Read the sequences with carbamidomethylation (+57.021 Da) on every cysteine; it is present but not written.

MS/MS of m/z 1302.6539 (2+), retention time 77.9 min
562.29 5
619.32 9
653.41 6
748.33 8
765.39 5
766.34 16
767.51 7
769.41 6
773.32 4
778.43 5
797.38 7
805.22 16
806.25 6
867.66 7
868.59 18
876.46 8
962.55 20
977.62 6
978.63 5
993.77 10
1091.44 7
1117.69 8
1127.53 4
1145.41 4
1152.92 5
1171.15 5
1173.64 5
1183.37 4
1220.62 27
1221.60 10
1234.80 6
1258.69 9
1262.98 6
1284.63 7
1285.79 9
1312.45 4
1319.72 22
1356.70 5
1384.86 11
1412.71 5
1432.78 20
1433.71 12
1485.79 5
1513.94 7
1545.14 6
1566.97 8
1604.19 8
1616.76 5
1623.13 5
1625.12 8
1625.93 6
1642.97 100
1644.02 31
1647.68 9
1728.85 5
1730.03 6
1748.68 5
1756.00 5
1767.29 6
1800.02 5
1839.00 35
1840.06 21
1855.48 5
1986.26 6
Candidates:
1. AIDGFDFPVPLLVENTAGGENAMAR [90%]
Modified residues: none; Mass error: +9.3 ppm; Bonds covered: 11 of 24; Residues the ladder does not order: A1-D6, P8-V9, P10-L11, G18-E20, N21-R25
Ions assigned:
- 562.29: y(5)
- 876.46: y(9)
- 977.62: y(10)
- 1091.44: y(11)
- 1220.62: y(12)
- 1319.72: y(13)
- 1432.78: y(14)
- 1642.97: y(16)
- 1839.00: y(18)
- 993.77: y(19)(2+)
- 619.32: b(6)
- 766.34: b(7)
- 962.55: b(9)
- 1285.79: b(12)
- 1384.86: b(13)
- 1513.94: b(14)
- 1728.85: b(16)
- 1800.02: b(17)
- 1485.79: a(14)
- 748.33: y(7) or b(7)-H2O
- 767.51: b(7) M+1
- 1221.60: y(12) M+1
- 1433.71: y(14) M+1
- 1644.02: y(16) M+1
- 1730.03: b(16) M+1
- 1840.06: y(18) M+1

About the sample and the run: Species of origin: Cutibacterium granulosum DSM 20700. Protease: trypsin. Peptides were fragmented with CID and the spectra were recorded on Orbitrap Fusion Lumos. MS2 resolution: low (0.5 m/z tolerance).